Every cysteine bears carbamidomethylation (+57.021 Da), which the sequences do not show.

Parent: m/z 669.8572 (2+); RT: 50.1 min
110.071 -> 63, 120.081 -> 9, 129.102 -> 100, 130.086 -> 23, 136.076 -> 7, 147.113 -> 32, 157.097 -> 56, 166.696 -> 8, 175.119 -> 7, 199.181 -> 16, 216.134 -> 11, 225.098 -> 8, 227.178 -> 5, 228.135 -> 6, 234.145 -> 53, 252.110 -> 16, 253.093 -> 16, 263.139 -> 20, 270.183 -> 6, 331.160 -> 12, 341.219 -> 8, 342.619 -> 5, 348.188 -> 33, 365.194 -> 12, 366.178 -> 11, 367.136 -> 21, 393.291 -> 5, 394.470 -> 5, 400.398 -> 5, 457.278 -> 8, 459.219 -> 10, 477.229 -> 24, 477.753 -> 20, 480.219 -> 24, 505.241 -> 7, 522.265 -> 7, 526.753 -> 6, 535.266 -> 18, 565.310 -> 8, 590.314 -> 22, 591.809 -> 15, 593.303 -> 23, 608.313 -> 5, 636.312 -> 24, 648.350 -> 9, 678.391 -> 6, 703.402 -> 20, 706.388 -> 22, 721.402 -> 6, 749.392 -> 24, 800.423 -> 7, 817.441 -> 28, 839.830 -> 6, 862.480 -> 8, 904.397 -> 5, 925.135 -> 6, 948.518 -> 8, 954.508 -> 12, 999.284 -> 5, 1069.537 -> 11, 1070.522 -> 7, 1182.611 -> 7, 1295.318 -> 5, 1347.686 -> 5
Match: [Carbamyl]-ILDHNLLENSK
Estimated confidence: 0.99
Molecular formula: C57H95N17O20
Calculated mass: 1337.6939 Da
Precursor mass error: +4.4 ppm
Intensity explained: 78%
Bond coverage: 10 of 10
Protein's organism: Homo sapiens
Observed mass: 1337.700 Da
Order not fixed by the main ion series: none
Assigned peaks:
147.11 → y1
234.15 → y2
348.19 → y3
477.23 → y4
590.31 → y5
703.40 → y6
817.44 → y7
954.51 → y8
477.75 → y8^2
1069.54 → y9
535.27 → y9^2
1182.61 → y10
591.81 → y10^2
157.10 → b1
270.18 → b2
522.27 → b4
636.31 → b5
749.39 → b6
862.48 → b7
130.09 → y1-17
216.13 → y2-18
331.16 → y3-17
459.22 → y4-18
800.42 → y7-17
526.75 → y9-17^2
129.10 → a1
608.31 → a5
721.40 → a6
225.10 → int DH-28
228.14 → int NL
252.11 → int HN
253.09 → int DH
341.22 → int NLL
365.19 → int HNL
366.18 → int LDH
367.14 → int DHN
480.22 → int LDHN
110.07 → imm(H)

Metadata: Organism(s): Homo sapiens. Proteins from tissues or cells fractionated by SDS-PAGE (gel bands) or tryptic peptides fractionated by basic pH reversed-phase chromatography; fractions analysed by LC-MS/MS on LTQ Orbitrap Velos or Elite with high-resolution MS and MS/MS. Sample conditions: clinical group: histologically normal; time: adult; material: esophagus; extract: basic reversed-phase peptide fractionation; method: basic reversed-phase fractionation, LTQ Orbitrap Velos; fraction: 22. The method of fragmentation was HCD.